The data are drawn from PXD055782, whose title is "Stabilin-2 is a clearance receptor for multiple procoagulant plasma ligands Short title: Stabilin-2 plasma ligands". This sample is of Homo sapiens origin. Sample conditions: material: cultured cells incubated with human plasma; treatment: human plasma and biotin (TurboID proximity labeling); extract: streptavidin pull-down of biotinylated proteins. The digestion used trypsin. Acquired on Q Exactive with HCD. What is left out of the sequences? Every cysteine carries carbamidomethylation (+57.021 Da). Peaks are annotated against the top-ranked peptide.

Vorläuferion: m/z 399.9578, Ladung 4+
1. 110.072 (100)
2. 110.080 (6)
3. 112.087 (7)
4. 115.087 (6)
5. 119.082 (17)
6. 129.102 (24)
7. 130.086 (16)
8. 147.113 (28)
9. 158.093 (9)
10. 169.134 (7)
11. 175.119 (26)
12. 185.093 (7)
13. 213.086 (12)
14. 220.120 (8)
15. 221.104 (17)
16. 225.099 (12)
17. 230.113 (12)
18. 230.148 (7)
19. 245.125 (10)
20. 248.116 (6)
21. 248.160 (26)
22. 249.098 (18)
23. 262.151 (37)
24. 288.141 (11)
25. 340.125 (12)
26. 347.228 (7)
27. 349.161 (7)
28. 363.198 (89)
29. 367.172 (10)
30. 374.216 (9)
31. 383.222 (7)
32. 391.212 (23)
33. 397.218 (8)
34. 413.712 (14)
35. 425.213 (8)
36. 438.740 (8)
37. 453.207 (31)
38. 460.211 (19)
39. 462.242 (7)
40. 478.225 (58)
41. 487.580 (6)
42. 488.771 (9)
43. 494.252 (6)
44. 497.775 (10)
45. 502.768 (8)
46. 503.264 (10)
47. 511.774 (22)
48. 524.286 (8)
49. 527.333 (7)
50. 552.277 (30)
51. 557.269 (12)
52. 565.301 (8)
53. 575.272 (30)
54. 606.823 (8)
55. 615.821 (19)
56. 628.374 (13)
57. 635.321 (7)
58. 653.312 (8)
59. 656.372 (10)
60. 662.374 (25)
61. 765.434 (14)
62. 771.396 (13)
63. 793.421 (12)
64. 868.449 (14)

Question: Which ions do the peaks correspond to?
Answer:
y(1) +R: 175.119
y(2) +S: 262.151
y(3) +T: 363.198
y(4) +D: 478.225
y(5) +P: 575.272
y(5)(2+): 288.141
y(7) +PV: 771.396
y(10)(2+) +TTR: 565.301
y(11)(2+) +T: 615.821
b(2) +TQ: 230.113
b(3) +H: 367.172
b(7)(2+): 413.712
b(8)(2+) +P: 462.242
b(9)(2+) +V: 511.774
y(1)-NH3: 158.093
y(2)-NH3: 245.125
y(4)-H2O: 460.211
y(5)-H2O: 557.269
y(11)-H2O(2+): 606.823
b(2)-NH3: 213.086
b(3)-H2O: 349.161
b(9)-H2O(2+): 502.768
b(9)-NH3(2+): 503.264
immonium H: 110.072
immonium R-NH3: 112.087

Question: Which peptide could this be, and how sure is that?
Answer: TQHTTTRPVPDTSR, near certain, 99%